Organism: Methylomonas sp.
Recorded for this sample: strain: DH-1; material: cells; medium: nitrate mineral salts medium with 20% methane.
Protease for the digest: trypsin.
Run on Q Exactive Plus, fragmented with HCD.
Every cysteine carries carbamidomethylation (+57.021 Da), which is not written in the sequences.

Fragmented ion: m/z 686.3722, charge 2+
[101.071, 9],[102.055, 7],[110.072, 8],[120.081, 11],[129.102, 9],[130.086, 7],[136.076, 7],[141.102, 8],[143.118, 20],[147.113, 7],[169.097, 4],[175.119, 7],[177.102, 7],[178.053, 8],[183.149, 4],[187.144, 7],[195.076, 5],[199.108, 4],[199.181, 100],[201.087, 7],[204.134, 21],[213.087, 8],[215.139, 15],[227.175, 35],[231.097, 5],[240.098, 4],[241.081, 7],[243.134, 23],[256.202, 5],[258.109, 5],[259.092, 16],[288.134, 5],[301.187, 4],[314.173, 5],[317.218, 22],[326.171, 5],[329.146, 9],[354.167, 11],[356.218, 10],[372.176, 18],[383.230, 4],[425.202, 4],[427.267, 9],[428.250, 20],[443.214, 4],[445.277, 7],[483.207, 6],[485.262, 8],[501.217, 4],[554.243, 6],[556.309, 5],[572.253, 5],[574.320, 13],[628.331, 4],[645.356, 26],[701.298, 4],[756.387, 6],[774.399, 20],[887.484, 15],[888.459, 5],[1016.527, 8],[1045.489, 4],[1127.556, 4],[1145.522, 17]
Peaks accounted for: nothing assigned
Leading candidate: unidentified